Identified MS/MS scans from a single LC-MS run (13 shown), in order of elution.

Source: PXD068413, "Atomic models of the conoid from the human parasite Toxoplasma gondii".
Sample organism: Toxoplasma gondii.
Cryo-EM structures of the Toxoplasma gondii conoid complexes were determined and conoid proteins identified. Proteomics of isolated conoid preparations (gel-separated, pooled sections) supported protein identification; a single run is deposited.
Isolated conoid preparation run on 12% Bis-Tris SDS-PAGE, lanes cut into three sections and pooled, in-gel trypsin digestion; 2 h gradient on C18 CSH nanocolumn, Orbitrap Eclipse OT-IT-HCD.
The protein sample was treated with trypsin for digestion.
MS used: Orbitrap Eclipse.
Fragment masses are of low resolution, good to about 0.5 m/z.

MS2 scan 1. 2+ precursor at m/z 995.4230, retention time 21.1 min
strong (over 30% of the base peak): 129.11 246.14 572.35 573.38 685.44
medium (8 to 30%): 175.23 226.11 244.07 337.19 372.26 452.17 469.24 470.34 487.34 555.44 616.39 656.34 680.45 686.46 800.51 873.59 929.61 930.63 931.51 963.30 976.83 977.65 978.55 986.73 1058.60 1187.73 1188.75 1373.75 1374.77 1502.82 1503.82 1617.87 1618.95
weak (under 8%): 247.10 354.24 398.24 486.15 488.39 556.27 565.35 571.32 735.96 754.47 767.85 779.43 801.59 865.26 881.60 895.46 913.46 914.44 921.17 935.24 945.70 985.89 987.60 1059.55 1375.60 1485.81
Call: ENKDEGEEEEDIPNDAR selected as M+1 (99%)
Monoisotopic mass: 1987.8243 Da
Fragment ions: 175.23 is y(1); 226.11 is b(2)-H2O; 244.07 is b(2); 246.14 is y(2); 354.24 is b(3)-H2O; 372.26 is b(3); 469.24 is b(4)-H2O; 487.34 is b(4); 555.44 is y(5)-NH3; 556.27 is y(5)-NH3 iso1; 572.35 is y(5); 573.38 is y(5) iso1; 616.39 is b(5); 656.34 is b(6)-NH3; 685.44 is y(6); 686.46 is y(6) iso1; 800.51 is y(7); 801.59 is y(7) iso1; 873.59 is y(15)++; 913.46 is b(8)-H2O; 929.61 is y(8); 931.51 is b(8); 985.89 is parent-H2O++; 1058.60 is y(9); 1059.55 is y(9) iso1; 1187.73 is y(10); 1188.75 is y(10) iso1; 1373.75 is y(12); 1374.77 is y(12) iso1; 1485.81 is y(13)-NH3; 1502.82 is y(13); 1503.82 is y(13) iso1; 1617.87 is y(14); 1618.95 is y(14) iso1

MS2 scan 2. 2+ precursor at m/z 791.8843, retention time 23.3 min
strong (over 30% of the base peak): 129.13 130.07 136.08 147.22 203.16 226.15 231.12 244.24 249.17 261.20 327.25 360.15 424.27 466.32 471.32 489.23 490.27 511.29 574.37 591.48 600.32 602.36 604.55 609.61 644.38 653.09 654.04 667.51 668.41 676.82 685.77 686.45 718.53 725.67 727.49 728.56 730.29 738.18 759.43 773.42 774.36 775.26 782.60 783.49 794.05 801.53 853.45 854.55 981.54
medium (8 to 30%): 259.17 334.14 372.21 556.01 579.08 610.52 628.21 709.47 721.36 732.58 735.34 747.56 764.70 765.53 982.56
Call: TEEELKAN[Deamidated]GVSYNK (90%)
Monoisotopic mass: 1581.7522 Da
Fragment ions: 129.13 is y(1)-H2O; 136.08 is immonium Y; 147.22 is y(1); 203.16 is a(2); 231.12 is b(2); 261.20 is y(2); 360.15 is b(3); 424.27 is y(3); 489.23 is b(4); 511.29 is y(4); 602.36 is b(5); 667.51 is y(6); 668.41 is y(6) iso1; 730.29 is b(6); 732.58 is y(13)-H2O++; 801.53 is b(7); 853.45 is y(8); 854.55 is y(8) iso1; 981.54 is y(9); 982.56 is y(9) iso1

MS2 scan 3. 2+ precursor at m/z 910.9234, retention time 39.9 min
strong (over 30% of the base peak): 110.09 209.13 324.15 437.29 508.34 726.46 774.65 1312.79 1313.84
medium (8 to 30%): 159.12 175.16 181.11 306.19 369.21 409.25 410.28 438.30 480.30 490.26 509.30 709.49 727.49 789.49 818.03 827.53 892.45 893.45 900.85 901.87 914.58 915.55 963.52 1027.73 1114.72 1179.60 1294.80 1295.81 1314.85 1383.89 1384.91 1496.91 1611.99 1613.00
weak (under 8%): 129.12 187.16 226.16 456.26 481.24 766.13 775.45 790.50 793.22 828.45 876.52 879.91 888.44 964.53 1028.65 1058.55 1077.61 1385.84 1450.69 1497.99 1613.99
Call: SVSPGVN[Deamidated]SESSPSDELTK (99%)
Monoisotopic mass: 1819.8323 Da
Fragment ions: 129.12 is y(1)-H2O; 159.12 is a(2); 187.16 is b(2); 490.26 is y(4); 774.65 is y(15)++; 789.49 is y(7); 790.50 is y(7) iso1; 818.03 is y(16)++; 876.52 is y(8); 901.87 is parent-H2O++; 963.52 is y(9); 964.53 is y(9) iso1; 1179.60 is y(11); 1294.80 is y(12); 1295.81 is y(12) iso1; 1450.69 is y(14)

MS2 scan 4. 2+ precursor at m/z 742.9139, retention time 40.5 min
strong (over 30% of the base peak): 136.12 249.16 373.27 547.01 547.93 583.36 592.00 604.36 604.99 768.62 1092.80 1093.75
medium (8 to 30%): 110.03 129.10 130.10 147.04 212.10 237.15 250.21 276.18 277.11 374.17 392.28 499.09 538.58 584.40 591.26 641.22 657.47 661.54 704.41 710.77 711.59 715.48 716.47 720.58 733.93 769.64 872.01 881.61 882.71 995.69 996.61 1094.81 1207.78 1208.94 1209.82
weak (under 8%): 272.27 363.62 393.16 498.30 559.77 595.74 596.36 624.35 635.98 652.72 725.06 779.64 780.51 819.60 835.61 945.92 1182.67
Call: YIDPNLGKPLPEK selected as M+1 (99%)
Monoisotopic mass: 1482.8082 Da
Fragment ions: 129.10 is y(1)-H2O; 249.16 is a(2); 276.18 is y(2); 277.11 is b(2); 373.27 is y(3); 392.28 is b(3); 393.16 is b(3) iso1; 498.30 is y(9)++; 547.01 is y(10)++; 583.36 is y(5); 584.40 is y(5) iso1; 604.36 is y(11)++; 711.59 is y(6); 716.47 is b(6); 768.62 is y(7); 769.64 is y(7) iso1; 881.61 is y(8); 995.69 is y(9); 1092.80 is y(10); 1093.75 is y(10) iso1; 1207.78 is y(11)

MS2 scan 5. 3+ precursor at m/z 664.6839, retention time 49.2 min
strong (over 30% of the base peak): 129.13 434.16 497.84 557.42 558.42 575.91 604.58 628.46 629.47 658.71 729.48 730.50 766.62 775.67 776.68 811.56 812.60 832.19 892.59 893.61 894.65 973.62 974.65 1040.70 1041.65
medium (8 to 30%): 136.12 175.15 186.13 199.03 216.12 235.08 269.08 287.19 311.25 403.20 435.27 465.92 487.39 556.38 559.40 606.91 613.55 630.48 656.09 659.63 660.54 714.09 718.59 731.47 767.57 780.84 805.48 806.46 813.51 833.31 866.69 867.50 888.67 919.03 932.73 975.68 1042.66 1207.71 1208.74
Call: QSILNVEPHPASSALGQSR selected as M+1 (99%)
Monoisotopic mass: 1990.0232 Da
Fragment ions: 175.15 is y(1); 199.03 is b(2)-NH3; 216.12 is b(2); 311.25 is b(3)-H2O; 403.20 is y(8)++ or y(12)+++; 487.39 is y(10)++; 556.38 is b(5); 604.58 is y(12)++; 628.46 is b(12)-H2O++; 658.71 is parent-H2O+++; 718.59 is y(14)++ or y(7); 775.67 is y(15)++; 805.48 is y(8); 832.19 is y(16)++; 888.67 is y(17)++; 973.62 is y(10); 974.65 is y(10) iso1; 1207.71 is y(12)

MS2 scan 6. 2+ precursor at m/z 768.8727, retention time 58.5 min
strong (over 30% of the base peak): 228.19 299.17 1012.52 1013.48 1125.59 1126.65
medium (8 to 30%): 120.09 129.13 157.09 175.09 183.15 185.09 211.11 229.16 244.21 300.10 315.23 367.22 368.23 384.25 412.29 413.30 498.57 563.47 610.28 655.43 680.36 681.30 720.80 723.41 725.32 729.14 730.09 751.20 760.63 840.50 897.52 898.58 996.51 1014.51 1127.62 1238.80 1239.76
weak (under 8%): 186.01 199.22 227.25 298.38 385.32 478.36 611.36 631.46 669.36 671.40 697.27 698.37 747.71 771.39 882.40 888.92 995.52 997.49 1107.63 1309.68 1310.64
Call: LNAILN[Deamidated]GC[Carbamidomethyl]SDYAPK (95%)
Monoisotopic mass: 1535.7290 Da
Fragment ions: 129.13 is y(1)-H2O; 211.11 is b(2)-NH3; 227.25 is y(2)-NH3; 228.19 is b(2); 244.21 is y(2); 299.17 is b(3); 315.23 is y(3); 384.25 is a(4); 412.29 is b(4); 478.36 is y(4); 563.47 is y(10)++; 655.43 is y(12)++; 669.36 is a(7); 680.36 is y(6); 840.50 is y(7) or b(8)-NH3; 897.52 is y(8); 898.58 is y(8) iso1; 995.52 is y(9)-NH3; 1012.52 is y(9); 1013.48 is y(9) iso1; 1107.63 is y(10)-H2O; 1125.59 is y(10); 1126.65 is y(10) iso1; 1309.68 is y(12); 1310.64 is y(12) iso1

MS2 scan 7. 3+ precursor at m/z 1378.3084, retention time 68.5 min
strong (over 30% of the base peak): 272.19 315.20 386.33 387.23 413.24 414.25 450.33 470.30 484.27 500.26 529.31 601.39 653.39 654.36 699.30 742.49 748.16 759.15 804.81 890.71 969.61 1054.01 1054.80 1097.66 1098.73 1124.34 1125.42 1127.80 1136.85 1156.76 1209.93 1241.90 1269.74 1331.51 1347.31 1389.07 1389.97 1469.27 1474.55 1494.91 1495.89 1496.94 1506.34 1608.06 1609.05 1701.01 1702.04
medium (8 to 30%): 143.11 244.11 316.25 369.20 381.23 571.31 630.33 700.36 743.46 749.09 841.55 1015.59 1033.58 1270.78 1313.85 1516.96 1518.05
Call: AAGDVDTSTTTTAVDEDAVGM[Oxidation]PTEGDIPKGDKQVYEAFGR selected as M+2 (85%); or other (15%)
Monoisotopic mass: 4129.8910 Da
Fragment ions: 143.11 is b(2); 315.20 is b(4); 450.33 is y(4); 529.31 is b(6); 630.33 is b(7); 742.49 is y(6); 748.16 is y(13)++; 841.55 is y(7); 890.71 is y(16)++; 969.61 is y(8); 1097.66 is y(9); 1098.73 is y(9) iso1; 1127.80 is y(20)++; 1269.74 is y(11); 1270.78 is y(11) iso1; 1313.85 is b(39)-H2O+++; 1494.91 is y(13); 1495.89 is y(13) iso1; 1608.06 is y(14); 1609.05 is y(14) iso1

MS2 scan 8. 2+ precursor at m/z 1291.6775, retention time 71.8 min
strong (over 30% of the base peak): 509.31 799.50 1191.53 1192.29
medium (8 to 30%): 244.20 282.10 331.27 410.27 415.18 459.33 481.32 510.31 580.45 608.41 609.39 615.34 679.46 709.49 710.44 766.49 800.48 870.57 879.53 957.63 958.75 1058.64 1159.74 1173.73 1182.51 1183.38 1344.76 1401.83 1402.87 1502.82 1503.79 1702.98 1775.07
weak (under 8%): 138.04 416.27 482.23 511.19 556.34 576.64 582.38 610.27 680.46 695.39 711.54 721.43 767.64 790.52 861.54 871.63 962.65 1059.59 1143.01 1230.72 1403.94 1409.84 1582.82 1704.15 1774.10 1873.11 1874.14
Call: LSPPSGAVVASLTGNATTSAPSGVQSPK selected as M+1 (99%)
Monoisotopic mass: 2580.3395 Da
Fragment ions: 244.20 is y(2); 331.27 is y(3); 459.33 is y(4); 582.38 is a(7); 615.34 is y(6); 709.49 is b(8); 790.52 is b(9)-H2O; 799.50 is y(8); 800.48 is y(8) iso1; 861.54 is b(10)-H2O; 870.57 is y(9); 871.63 is y(9) iso1; 879.53 is b(10); 957.63 is y(10); 1058.64 is y(11); 1059.59 is y(11) iso1; 1159.74 is y(12); 1191.53 is y(26)++; 1230.72 is y(13); 1344.76 is y(14); 1401.83 is y(15); 1402.87 is y(15) iso1; 1502.82 is y(16); 1503.79 is y(16) iso1; 1702.98 is y(18); 1704.15 is y(18) iso1; 1774.10 is y(19); 1873.11 is y(20); 1874.14 is y(20) iso1

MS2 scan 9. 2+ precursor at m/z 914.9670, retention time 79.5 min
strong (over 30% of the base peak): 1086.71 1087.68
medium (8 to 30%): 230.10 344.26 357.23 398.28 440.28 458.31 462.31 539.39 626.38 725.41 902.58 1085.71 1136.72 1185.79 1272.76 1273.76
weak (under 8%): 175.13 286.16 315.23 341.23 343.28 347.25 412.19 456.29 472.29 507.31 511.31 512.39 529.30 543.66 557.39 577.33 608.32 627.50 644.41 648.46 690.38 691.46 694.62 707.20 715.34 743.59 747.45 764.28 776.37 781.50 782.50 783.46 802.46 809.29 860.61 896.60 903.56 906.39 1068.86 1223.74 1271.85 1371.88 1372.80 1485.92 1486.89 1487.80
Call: TAGLDVSVPELVAN[Deamidated]DTAR (98%)
Monoisotopic mass: 1827.9214 Da
Fragment ions: 175.13 is y(1); 230.10 is b(3); 315.23 is a(4); 343.28 is b(4); 347.25 is y(3); 440.28 is b(5)-H2O; 458.31 is b(5); 462.31 is y(4); 529.30 is a(6); 539.39 is b(6)-H2O; 557.39 is b(6); 577.33 is y(5); 626.38 is b(7)-H2O; 627.50 is b(7)-H2O iso1; 644.41 is b(7); 648.46 is y(6); 725.41 is b(8)-H2O; 743.59 is b(8); 747.45 is y(7); 860.61 is y(8); 1086.71 is y(10); 1087.68 is y(10) iso1; 1185.79 is y(11); 1272.76 is y(12); 1273.76 is y(12) iso1; 1371.88 is y(13); 1372.80 is y(13) iso1; 1486.89 is y(14); 1487.80 is y(14) iso1

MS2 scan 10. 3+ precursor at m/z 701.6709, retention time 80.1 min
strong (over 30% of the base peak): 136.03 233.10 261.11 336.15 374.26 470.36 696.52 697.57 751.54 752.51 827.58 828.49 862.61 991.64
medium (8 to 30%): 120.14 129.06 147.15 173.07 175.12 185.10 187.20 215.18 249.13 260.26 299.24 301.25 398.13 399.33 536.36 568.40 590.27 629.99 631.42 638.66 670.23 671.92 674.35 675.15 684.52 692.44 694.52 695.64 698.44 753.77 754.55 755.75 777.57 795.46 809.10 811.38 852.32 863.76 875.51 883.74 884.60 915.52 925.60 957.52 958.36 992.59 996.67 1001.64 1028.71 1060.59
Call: DGYLM[Oxidation]LMEHANDPEPLLK selected as M+1 (95%); or DGYLMLM[Oxidation]EHANDPEPLLK selected as M+1 (5%)
The site of the modification is ambiguous.
Monoisotopic mass: 2100.9860 Da
Fragment ions (best match): 129.06 is y(1)-H2O; 136.03 is immonium Y; 147.15 is y(1); 173.07 is b(2); 187.20 is y(3)++; 260.26 is y(2); 336.15 is b(3); 470.36 is y(4); 696.52 is y(6); 697.57 is y(12)++; 752.51 is b(13)++; 753.77 is y(13)++; 811.38 is y(7); 827.58 is y(14)++; 925.60 is y(8); 996.67 is y(9)

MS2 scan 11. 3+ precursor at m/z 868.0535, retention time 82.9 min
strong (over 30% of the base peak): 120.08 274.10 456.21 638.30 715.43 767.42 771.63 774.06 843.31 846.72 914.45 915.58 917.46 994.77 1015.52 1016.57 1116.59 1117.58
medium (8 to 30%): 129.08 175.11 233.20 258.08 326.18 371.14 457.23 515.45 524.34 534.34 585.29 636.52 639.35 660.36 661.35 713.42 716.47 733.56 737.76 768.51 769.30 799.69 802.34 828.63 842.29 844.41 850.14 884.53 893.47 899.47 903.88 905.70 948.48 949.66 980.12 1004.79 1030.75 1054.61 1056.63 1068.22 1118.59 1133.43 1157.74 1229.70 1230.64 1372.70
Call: DTGLC[Carbamidomethyl]IQEPDDQITTFENYGER selected as M+1 (99%)
Monoisotopic mass: 2600.1337 Da
Fragment ions: 120.08 is immonium F; 175.11 is y(1); 274.10 is b(3); 524.34 is y(4); 638.30 is y(5); 639.35 is y(5) iso1; 660.36 is b(6); 767.42 is y(6); 768.51 is y(6) iso1; 843.31 is y(14)++; 899.47 is b(8)-H2O; 914.45 is y(7); 915.58 is y(7) iso1; 917.46 is b(8); 1015.52 is y(8); 1016.57 is y(8) iso1; 1116.59 is y(9); 1117.58 is y(9) iso1; 1229.70 is y(10); 1230.64 is y(10) iso1; 1372.70 is b(12)

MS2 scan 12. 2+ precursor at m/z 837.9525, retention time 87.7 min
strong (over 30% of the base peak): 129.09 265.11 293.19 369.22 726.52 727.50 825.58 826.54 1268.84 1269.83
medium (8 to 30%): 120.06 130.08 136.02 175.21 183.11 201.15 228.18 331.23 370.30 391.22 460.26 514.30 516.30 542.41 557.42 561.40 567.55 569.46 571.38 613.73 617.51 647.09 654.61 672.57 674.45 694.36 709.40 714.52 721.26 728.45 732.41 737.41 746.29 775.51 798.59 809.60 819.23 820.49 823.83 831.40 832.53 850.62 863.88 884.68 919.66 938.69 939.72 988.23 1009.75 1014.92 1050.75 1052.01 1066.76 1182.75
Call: EYISDQIVPLFPPR selected as M+1 (99%)
Monoisotopic mass: 1672.8825 Da
Fragment ions: 120.06 is immonium F; 136.02 is immonium Y; 175.21 is y(1); 265.11 is a(2); 293.19 is b(2); 369.22 is y(3); 370.30 is y(3) iso1; 516.30 is y(4); 726.52 is y(6); 727.50 is y(6) iso1; 825.58 is y(7); 831.40 is b(7)-H2O; 832.53 is b(7)-NH3; 938.69 is y(8); 1066.76 is y(9); 1268.84 is y(11); 1269.83 is y(11) iso1

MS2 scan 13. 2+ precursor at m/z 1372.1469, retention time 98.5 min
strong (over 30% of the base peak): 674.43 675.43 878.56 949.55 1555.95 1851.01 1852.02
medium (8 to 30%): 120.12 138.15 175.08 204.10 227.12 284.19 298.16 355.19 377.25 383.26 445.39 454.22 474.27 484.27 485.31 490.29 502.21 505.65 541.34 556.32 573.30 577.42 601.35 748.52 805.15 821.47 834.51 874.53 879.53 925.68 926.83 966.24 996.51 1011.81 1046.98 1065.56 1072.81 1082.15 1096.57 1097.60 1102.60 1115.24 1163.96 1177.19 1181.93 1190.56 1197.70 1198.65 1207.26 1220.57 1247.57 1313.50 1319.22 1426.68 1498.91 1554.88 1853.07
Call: VGPEAFFGSPAQGANDTFAGFPSLSDR selected as M+1 (99%)
Monoisotopic mass: 2741.2722 Da
Fragment ions: 120.12 is immonium F; 175.08 is y(1); 355.19 is a(4); 377.25 is y(3); 383.26 is b(4); 454.22 is b(5); 490.29 is y(4); 573.30 is a(6); 577.42 is y(5); 601.35 is b(6); 674.43 is y(6); 675.43 is y(6) iso1; 748.52 is b(7); 821.47 is y(7); 874.53 is b(9)-H2O; 878.56 is y(8); 879.53 is y(8) iso1; 949.55 is y(9); 1096.57 is y(10); 1097.60 is y(10) iso1; 1197.70 is y(11); 1426.68 is y(13); 1554.88 is y(15); 1555.95 is y(15) iso1; 1851.01 is y(18); 1852.02 is y(18) iso1